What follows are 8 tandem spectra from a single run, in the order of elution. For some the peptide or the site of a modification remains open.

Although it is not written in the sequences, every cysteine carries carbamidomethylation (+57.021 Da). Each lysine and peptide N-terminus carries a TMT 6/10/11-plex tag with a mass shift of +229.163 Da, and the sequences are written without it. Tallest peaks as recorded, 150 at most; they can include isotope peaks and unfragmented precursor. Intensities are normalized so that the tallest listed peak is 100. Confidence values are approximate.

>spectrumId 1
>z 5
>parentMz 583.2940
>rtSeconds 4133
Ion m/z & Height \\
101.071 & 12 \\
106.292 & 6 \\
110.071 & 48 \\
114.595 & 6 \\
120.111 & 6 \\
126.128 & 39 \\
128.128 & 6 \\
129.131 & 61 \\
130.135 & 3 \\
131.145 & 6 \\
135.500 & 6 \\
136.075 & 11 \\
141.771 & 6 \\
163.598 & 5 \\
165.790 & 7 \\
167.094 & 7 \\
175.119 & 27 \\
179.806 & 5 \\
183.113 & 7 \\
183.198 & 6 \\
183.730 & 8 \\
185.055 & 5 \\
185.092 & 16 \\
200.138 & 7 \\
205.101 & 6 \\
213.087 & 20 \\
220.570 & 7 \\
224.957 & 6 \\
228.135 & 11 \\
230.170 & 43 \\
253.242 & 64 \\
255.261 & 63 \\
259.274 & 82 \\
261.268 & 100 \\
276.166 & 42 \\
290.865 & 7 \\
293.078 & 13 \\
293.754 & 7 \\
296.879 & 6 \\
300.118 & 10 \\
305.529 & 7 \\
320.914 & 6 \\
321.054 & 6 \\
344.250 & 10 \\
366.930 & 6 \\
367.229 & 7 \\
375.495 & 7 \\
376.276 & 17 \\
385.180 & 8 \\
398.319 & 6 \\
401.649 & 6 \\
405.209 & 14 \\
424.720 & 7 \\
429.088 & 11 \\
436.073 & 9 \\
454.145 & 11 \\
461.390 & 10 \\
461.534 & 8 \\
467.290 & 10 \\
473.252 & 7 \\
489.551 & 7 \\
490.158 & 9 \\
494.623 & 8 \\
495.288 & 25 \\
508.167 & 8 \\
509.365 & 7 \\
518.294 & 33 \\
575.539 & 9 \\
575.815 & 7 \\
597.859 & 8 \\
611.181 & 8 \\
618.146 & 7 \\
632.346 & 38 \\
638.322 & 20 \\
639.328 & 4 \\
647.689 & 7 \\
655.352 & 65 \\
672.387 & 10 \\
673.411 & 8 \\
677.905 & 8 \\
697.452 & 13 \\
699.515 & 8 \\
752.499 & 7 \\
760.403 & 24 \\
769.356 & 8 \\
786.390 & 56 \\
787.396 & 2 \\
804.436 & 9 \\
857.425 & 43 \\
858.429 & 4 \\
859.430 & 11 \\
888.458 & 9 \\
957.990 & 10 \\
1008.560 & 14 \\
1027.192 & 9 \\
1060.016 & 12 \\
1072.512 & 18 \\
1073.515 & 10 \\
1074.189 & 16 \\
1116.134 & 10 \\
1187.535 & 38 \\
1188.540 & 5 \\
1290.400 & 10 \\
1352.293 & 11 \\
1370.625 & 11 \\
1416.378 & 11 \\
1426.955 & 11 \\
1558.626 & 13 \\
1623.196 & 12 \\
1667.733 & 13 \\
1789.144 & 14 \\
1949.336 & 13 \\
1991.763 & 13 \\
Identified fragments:
y1	175.119
y2	276.166
y3	405.209
y4	518.294
y5	655.352
y6	786.390
y7	857.425
y9	1072.512
y10	1187.535
b1	367.229
b2	495.288
b3	632.346
b4	760.403
b5	888.458
y5-NH3	638.322
y6-NH3	769.356
a2	467.290
internal-PDS	300.118
imm Q	101.071
imm H	110.071
cleaved tag	230.170
reporter	126.128
reporter	128.128
reporter	129.131
reporter	130.135
reporter	131.145
y5-NH3 M+1	639.328
y6 M+1	787.396
y7 M+1	858.429
y9 M+1	1073.515
y10 M+1	1188.540
Suggested sequence: HQHQQTAINLNNPDSQAMHLETR 99%
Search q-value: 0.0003
Organism: Mytilus galloprovincialis
Neutral mass: 2911.434 Da

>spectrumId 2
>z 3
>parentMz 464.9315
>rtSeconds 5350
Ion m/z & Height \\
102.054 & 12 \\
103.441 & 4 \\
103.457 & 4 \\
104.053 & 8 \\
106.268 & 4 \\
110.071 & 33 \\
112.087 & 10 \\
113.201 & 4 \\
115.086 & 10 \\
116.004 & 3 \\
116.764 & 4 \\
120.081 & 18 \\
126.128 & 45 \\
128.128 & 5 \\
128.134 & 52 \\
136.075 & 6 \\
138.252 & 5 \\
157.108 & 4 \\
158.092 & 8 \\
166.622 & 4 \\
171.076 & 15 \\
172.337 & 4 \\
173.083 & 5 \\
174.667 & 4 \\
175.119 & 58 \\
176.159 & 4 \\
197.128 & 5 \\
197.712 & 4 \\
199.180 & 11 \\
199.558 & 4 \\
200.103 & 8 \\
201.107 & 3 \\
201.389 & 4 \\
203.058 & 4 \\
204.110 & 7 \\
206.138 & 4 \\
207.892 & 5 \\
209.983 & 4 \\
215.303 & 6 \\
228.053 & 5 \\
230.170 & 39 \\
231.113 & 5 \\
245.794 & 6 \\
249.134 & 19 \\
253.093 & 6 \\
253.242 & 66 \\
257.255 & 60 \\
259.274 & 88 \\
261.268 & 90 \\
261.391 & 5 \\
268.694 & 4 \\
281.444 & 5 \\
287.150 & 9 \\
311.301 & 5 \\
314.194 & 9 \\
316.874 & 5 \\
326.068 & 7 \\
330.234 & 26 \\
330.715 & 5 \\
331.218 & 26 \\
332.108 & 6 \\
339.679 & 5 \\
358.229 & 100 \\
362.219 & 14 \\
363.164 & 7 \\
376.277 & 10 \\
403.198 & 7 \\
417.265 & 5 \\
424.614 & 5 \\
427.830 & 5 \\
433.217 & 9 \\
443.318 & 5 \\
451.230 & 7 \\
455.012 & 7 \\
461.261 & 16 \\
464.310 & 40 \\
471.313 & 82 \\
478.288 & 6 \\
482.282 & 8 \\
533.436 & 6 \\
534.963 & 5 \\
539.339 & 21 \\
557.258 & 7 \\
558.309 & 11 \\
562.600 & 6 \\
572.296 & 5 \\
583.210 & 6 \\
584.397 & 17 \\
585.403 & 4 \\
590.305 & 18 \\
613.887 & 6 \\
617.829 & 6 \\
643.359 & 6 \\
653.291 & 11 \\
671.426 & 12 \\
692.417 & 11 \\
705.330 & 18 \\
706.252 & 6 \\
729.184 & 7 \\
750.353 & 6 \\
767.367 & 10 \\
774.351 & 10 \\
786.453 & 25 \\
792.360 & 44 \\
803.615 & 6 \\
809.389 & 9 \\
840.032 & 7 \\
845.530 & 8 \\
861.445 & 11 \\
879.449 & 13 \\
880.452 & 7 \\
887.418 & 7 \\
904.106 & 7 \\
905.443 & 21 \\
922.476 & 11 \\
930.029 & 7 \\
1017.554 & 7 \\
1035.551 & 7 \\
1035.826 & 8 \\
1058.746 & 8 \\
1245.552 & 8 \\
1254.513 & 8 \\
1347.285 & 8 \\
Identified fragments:
y1	175.119
y2	331.218
y3	478.288
y6	809.389
y7	922.476
y8	1035.551
b1	358.229
b2	471.313
b3	584.397
b4	671.426
b5	786.453
y1-H2O	157.108
y1-NH3	158.092
y2-NH3	314.194
y3-NH3	461.261
y4-NH3	590.305
y5-NH3	705.330
y6-NH3	792.360
y7-NH3	905.443
y8-H2O	1017.554
a1	330.234
a2	443.318
internal-SDE	332.108
internal-EFR	433.217
imm E	102.054
imm R-NH3	112.087
imm F	120.081
cleaved tag	230.170
reporter	126.128
reporter	128.128
reporter	128.134
b3 M+1	585.403
Suggested sequence: QLLSDEFRR 99%
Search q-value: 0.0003
Organism: Mytilus galloprovincialis
Neutral mass: 1391.773 Da

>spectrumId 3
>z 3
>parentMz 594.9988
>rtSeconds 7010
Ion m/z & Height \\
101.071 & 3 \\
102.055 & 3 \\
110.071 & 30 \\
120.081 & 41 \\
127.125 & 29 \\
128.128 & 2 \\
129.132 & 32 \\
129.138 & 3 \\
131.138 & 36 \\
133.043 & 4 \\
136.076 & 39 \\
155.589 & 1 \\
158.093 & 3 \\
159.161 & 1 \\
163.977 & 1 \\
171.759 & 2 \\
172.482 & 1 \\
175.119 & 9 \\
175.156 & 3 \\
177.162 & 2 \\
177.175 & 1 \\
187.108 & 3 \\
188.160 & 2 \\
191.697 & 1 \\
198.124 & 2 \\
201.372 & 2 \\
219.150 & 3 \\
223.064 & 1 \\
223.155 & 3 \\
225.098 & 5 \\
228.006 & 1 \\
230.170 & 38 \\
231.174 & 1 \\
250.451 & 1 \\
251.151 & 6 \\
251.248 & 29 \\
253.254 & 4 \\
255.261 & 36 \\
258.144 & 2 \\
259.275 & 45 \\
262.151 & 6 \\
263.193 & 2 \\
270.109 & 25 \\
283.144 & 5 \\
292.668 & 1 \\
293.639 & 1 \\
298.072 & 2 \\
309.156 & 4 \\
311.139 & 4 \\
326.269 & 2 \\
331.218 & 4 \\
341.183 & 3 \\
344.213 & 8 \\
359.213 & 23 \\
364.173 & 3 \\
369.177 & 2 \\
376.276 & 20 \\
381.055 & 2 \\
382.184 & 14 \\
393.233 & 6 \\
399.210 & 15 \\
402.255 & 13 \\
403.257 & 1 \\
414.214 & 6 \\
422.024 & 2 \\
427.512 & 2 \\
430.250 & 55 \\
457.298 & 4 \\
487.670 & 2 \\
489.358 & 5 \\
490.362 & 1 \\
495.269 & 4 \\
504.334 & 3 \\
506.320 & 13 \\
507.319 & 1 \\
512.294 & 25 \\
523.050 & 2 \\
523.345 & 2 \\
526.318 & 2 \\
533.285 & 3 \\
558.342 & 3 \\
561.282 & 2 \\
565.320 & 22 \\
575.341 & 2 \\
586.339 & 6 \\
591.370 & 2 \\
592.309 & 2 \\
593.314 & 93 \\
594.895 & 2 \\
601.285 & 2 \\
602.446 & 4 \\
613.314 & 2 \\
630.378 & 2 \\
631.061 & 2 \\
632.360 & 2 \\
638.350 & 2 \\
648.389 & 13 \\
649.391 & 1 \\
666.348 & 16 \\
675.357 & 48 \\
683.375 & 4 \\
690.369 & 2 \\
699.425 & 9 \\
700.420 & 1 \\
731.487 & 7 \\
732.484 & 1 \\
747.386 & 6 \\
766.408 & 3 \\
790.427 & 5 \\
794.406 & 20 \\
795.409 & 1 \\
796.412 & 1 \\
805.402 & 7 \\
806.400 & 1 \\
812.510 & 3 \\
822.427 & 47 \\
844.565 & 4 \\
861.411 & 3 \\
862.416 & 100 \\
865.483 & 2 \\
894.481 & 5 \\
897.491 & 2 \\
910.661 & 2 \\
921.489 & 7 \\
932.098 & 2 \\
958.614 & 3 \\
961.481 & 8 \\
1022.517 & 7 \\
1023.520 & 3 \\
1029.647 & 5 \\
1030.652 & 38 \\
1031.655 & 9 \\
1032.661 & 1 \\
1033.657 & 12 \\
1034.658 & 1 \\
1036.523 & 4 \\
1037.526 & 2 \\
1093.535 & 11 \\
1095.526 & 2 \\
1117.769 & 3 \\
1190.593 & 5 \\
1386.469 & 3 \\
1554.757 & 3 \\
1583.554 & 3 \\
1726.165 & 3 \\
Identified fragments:
y1	376.276
y2	504.334
y3	591.370
y4	648.389
b1	393.233
b2	506.320
b3	666.348
b4	794.406
b6	1022.517
y4-H2O	630.378
a3	638.350
a4	766.408
imm Q	101.071
imm E	102.055
imm C(cam)	133.043
imm Y	136.076
cleaved tag	230.170
reporter	127.125
reporter	128.128
reporter	129.132
reporter	129.138
reporter	131.138
cleaved tag M+1	231.174
b2 M+1	507.319
y4 M+1	649.391
b4 M+1	795.409
b4 M+2	796.412
b6 M+1	1023.520
Suggested sequence: YICQVEIGSQK 90%
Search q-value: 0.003
Organism: Mytilus galloprovincialis
Neutral mass: 1781.975 Da

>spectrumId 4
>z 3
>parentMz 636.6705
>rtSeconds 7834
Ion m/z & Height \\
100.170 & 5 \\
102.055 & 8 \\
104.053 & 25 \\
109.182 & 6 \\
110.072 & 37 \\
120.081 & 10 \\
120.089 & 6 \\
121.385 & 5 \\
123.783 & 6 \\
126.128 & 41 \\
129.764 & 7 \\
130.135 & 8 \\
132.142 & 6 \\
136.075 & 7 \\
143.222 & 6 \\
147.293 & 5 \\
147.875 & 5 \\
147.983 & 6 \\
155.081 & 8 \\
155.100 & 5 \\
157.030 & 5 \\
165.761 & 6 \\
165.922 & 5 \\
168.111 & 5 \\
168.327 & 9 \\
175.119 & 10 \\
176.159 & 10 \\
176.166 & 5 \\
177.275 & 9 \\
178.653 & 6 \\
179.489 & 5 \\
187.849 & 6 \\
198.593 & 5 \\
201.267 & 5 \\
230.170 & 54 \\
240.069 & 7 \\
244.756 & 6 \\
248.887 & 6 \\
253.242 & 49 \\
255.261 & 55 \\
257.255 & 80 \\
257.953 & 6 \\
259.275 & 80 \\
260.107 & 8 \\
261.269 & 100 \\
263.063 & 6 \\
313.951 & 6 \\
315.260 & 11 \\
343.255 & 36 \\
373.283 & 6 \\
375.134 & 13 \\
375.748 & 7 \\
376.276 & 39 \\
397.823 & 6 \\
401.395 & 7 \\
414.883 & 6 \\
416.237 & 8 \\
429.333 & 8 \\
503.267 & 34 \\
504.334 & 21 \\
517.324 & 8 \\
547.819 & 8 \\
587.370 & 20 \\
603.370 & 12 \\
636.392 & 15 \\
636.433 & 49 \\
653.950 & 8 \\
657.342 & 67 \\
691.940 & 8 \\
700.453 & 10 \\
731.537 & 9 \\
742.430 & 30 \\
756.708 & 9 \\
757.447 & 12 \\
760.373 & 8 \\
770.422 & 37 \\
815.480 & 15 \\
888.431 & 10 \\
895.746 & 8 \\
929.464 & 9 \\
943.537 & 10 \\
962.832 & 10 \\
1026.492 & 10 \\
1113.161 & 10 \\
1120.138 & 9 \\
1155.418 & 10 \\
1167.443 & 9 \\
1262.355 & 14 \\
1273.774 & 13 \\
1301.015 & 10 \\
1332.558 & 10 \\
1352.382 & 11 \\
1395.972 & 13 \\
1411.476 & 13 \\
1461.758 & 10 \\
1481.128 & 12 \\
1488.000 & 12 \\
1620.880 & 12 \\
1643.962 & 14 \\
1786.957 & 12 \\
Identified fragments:
y1	376.276
y2	504.334
b2	416.237
b3	503.267
b5	657.342
b6	770.422
y3-CH4SO	587.370
y4-CH4SO	700.453
y5-CH4SO	815.480
y6-CH4SO	943.537
a6	742.430
imm M	104.053
cleaved tag	230.170
reporter	126.128
reporter	130.135
Suggested sequence: DASPGIMQDLM[Oxidation]QK 65%; else DASPGIM[Oxidation]QDLMQK 30%
The peaks do not settle the modification site.
Organism: Mytilus galloprovincialis
Neutral mass: 1906.990 Da

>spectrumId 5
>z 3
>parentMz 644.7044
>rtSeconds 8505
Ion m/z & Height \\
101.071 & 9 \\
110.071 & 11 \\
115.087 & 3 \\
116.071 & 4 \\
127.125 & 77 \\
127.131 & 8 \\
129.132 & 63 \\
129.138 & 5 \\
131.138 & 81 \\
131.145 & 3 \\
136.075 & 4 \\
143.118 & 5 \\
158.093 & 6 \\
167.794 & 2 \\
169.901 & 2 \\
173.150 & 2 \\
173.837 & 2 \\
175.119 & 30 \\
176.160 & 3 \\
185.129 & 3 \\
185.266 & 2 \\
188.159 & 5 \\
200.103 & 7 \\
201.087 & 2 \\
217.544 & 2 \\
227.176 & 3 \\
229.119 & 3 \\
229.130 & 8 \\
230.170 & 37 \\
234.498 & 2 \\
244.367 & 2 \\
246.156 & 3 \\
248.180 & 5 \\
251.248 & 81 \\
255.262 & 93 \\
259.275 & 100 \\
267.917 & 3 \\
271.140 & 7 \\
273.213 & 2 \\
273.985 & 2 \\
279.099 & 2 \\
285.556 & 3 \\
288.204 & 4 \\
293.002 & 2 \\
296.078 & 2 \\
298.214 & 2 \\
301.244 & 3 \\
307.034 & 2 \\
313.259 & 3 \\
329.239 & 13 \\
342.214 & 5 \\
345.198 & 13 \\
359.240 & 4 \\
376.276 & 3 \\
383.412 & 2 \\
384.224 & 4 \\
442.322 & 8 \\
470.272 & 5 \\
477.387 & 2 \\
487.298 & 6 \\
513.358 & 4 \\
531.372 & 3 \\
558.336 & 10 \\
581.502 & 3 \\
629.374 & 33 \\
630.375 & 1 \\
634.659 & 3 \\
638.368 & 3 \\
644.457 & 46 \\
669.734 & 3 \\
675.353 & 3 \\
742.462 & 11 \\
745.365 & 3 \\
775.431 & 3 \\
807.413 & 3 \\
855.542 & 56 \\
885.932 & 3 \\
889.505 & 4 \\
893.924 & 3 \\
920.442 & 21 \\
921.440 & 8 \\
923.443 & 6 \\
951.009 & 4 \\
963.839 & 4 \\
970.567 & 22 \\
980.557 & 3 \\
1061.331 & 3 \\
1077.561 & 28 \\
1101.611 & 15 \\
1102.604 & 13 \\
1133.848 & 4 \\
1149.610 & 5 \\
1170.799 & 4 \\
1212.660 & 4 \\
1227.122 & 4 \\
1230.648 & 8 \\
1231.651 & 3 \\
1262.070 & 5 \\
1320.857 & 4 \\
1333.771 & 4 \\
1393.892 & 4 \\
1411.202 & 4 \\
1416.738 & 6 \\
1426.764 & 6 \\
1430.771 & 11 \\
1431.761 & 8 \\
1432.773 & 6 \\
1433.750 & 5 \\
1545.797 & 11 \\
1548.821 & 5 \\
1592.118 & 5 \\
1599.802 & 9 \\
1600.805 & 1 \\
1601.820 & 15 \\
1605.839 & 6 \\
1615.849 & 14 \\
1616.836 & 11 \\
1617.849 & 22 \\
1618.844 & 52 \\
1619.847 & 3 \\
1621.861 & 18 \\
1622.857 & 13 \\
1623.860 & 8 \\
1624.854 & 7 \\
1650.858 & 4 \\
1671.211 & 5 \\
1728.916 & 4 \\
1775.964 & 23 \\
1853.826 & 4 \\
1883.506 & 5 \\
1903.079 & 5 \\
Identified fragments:
y1	175.119
y2	246.156
y3	359.240
y4	487.298
y5	558.336
y6	629.374
y7	742.462
y8	855.542
y9	970.567
y10	1101.611
y11	1230.648
b1	345.198
b5	1077.561
y1-NH3	158.093
y2-NH3	229.130
y3-NH3	342.214
y4-NH3	470.272
internal-AAQ	271.140
internal-LLA	298.214
internal-LAAQ	384.224
imm Q	101.071
cleaved tag	230.170
reporter	127.125
reporter	127.131
reporter	129.132
reporter	129.138
reporter	131.138
reporter	131.145
y6 M+1	630.375
y10 M+1	1102.604
y11 M+1	1231.651
Suggested sequence: DKEMDLLAAQLAR 99%
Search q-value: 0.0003
Organism: Mytilus galloprovincialis
Neutral mass: 1931.091 Da

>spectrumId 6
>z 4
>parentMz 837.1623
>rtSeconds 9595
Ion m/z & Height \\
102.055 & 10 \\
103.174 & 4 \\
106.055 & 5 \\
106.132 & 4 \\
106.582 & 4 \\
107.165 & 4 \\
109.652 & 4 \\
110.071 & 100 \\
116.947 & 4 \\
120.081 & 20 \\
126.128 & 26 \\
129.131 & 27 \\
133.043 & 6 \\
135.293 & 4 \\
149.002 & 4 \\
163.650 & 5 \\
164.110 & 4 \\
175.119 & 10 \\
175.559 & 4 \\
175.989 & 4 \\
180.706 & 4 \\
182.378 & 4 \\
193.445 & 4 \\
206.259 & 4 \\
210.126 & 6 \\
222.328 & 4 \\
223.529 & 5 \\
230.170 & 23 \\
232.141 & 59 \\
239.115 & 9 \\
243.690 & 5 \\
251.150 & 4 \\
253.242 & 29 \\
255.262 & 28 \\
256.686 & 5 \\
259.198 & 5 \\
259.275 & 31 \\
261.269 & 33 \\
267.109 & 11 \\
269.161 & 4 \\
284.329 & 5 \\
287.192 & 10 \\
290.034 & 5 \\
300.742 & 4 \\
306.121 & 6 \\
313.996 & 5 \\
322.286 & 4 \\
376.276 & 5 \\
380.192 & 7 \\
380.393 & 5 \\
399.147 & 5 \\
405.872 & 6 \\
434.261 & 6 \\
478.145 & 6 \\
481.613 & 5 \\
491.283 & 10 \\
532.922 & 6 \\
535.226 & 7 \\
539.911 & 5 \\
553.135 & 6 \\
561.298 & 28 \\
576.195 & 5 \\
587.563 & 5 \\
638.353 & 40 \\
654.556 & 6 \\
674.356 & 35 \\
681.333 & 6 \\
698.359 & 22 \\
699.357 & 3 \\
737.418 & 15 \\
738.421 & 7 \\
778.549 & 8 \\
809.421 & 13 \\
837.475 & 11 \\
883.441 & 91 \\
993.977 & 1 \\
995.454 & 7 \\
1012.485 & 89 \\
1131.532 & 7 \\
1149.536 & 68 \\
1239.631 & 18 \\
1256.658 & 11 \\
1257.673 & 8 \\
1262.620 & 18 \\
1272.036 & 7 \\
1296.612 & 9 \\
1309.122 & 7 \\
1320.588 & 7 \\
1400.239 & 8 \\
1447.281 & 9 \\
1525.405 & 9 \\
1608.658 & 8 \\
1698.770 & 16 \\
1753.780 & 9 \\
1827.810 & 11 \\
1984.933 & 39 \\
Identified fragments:
y1	175.119
y2	232.141
y5	561.298
y6	698.359
y8	883.441
y9	1012.485
y10	1149.536
y11	1262.620
b1	287.192
b2	434.261
b3	491.283
b4	638.353
b5	737.418
b9	1256.658
b15	1984.933
y6-NH3	681.333
y9-NH3	995.454
y10-H2O	1131.532
y22-NH3++	1296.612
b9-NH3	1239.631
a1	259.198
internal-HT	239.115
internal-LH	251.150
internal-HE	267.109
internal-LHE	380.192
imm E	102.055
imm H	110.071
imm F	120.081
imm C(cam)	133.043
cleaved tag	230.170
reporter	126.128
reporter	129.131
y6 M+1	699.357
b5 M+1	738.421
Suggested sequence: GFGFVTFRDPQCVDEVLHEGQHTIDGR 99%
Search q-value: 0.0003
Organism: Mytilus galloprovincialis
Neutral mass: 3344.620 Da

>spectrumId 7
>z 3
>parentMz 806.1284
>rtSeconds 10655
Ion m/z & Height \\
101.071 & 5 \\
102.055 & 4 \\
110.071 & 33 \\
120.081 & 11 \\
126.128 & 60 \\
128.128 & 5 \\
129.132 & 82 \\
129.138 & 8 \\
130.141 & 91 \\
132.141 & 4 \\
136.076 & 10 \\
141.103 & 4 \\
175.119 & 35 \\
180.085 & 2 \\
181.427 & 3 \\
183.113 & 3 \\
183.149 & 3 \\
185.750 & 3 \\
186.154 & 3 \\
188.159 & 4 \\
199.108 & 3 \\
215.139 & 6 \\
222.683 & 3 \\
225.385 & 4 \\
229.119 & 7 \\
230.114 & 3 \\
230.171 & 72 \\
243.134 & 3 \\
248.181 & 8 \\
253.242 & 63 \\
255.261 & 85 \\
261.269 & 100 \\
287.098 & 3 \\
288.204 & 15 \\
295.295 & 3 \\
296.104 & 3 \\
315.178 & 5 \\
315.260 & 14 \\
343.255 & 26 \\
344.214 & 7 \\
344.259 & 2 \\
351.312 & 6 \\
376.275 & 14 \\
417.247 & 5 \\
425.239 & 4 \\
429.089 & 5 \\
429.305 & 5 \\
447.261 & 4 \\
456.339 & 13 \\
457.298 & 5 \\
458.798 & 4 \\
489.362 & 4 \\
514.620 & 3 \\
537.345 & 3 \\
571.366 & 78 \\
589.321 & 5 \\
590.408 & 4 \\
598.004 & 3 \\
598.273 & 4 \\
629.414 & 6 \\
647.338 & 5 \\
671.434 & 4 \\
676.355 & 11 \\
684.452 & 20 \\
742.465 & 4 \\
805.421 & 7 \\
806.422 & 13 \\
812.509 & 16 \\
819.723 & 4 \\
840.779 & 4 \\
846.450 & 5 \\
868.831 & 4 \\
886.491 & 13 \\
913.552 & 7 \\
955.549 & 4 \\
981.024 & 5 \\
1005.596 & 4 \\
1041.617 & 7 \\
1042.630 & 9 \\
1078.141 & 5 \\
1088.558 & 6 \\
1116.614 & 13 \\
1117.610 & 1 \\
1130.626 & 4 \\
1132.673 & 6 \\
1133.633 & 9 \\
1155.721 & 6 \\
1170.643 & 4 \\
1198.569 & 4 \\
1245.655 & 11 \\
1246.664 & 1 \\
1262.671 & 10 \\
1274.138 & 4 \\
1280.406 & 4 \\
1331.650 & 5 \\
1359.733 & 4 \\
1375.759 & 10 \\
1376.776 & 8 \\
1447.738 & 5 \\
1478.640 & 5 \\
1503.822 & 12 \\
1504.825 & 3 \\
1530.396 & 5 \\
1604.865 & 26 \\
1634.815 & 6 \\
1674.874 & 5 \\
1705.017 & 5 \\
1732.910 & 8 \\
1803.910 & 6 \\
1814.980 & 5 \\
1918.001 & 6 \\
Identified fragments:
y1	175.119
y2	288.204
y3	417.247
y5	647.338
y7	1133.633
y8	1262.671
y9	1375.759
y10	1503.822
y11	1604.865
y12	1732.910
y14++	981.024
b1	343.255
b2	456.339
b3	571.366
b4	684.452
b5	812.509
b6	913.552
b7	1041.617
y7-NH3	1116.614
y8-NH3	1245.655
a1	315.260
imm Q	101.071
imm E	102.055
cleaved tag	230.171
reporter	126.128
reporter	128.128
reporter	129.132
reporter	129.138
reporter	130.141
b1 M+1	344.259
y7-NH3 M+1	1117.610
y8-NH3 M+1	1246.664
y10 M+1	1504.825
Suggested sequence: LIDIQTQLEEKTEELR 99%
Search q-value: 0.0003
Organism: Mytilus galloprovincialis
Neutral mass: 2415.363 Da

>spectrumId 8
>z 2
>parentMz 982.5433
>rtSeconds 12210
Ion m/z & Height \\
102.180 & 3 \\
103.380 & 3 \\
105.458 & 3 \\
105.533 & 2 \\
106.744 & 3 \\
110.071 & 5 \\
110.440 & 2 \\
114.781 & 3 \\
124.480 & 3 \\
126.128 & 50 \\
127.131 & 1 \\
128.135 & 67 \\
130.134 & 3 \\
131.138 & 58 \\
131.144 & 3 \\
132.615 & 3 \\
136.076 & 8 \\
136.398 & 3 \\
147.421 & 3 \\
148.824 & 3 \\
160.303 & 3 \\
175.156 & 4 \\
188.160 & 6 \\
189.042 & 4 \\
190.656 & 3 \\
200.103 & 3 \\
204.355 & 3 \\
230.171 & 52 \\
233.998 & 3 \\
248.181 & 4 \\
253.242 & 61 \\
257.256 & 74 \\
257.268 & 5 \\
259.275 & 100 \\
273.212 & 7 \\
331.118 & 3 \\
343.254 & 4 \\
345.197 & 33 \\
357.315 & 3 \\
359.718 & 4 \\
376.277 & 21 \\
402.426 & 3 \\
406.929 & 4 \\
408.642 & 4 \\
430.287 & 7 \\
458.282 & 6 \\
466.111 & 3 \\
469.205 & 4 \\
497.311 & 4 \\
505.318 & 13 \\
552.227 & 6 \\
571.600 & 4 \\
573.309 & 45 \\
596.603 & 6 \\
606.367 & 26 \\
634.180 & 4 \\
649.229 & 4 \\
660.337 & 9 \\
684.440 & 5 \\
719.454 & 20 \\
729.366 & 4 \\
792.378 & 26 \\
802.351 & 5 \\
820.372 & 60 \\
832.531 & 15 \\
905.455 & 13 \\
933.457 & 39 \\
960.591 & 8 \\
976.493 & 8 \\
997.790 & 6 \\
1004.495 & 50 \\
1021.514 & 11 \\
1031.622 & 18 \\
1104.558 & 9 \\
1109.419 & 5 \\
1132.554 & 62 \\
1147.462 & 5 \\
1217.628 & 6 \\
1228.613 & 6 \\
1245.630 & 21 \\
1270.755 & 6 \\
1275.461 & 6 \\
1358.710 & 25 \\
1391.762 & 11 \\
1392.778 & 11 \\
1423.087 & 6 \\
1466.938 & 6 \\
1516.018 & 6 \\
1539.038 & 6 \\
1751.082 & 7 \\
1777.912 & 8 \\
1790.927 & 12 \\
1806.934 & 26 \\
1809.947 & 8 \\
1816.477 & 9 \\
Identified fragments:
y1	376.277
y2	505.318
y3	606.367
y4	719.454
y5	832.531
y6	960.591
y7	1031.622
y10	1391.762
b1	345.197
b2	458.282
b3	573.309
b4	660.337
b5	820.372
b6	933.457
b7	1004.495
b8	1132.554
b9	1245.630
b10	1358.710
b5-H2O	802.351
b9-NH3	1228.613
a2	430.287
a5	792.378
a6	905.455
a7	976.493
a8	1104.558
internal-AQ	200.103
cleaved tag	230.171
reporter	126.128
reporter	127.131
reporter	128.135
reporter	130.134
reporter	131.138
reporter	131.144
Suggested sequence: DLDSCLAQLLTEK 99%
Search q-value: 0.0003
Organism: Mytilus galloprovincialis
Neutral mass: 1963.072 Da

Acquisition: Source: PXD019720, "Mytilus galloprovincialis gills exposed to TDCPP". Species sampled: Mytilus galloprovincialis. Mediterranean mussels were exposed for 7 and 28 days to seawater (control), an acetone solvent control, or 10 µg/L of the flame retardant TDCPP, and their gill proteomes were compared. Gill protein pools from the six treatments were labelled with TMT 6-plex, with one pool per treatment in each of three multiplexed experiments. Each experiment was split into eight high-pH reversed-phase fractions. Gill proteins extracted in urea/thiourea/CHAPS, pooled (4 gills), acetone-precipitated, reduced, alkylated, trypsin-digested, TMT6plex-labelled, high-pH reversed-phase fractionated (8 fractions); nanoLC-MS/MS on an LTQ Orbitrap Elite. Sample details: run type: fraction series; material: gills; mixed conditions: control, solvent control (acetone) and TDCPP 10 µg/L at 7 and 28 days; extract: high pH reversed-phase peptide fraction; fraction: fraction 5. Proteolytic enzyme: trypsin. The mass spectrometer used for acquisition was LTQ Orbitrap Elite.